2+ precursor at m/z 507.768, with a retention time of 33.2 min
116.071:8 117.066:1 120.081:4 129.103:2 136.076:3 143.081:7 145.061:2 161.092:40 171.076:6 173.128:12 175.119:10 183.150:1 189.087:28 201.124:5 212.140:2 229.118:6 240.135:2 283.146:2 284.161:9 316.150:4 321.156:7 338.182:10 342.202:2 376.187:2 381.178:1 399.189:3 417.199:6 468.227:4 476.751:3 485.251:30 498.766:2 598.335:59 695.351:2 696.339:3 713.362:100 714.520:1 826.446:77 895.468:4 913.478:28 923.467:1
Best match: TSLDLFYR, 99%
Intensity explained: 93%
From protein: (P)ppGpp synthetase I, SpoT/RelA (Celly_0277, F0RH74)
Species: Cellulophaga lytica
Precursor neutral mass: 1013.521 Da
Identified fragments: 713.362 [y5+], 826.446 [y6+], 598.335 [y4+], 161.092 [a2+], 485.251 [y3+], 189.087 [b2+], 913.478 [y7+], 173.128 [int. SL-CO], 175.119 [y1+], 338.182 [y2+], 284.161 [b3-H2O+], 321.156 [y2-NH3+], 229.118 [int. LD], 417.199 [b4+], 171.076 [b2-H2O+], 201.124 [int. SL], 468.227 [y3-NH3+], 895.468 [y7-H2O+], 316.150 [int. SLD], 120.081 [immonium F], 136.076 [immonium Y], 399.189 [b4-H2O+], 696.339 [y5-NH3+], 342.202 [int. LDL], 498.766 [parent-H2O++], 376.187 [int. DLF], 695.351 [y5-H2O+]

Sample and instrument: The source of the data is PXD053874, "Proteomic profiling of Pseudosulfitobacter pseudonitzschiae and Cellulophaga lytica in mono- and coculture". The study's record names Cellulophaga lytica and Pseudosulfitobacter pseudonitzschiae. Sample details: material: cells from agar colonies; medium: RMAR agar (1.2% agar). The digest was prepared with trypsin. Instrument used: Orbitrap Exploris 480. Fragmentation used: HCD.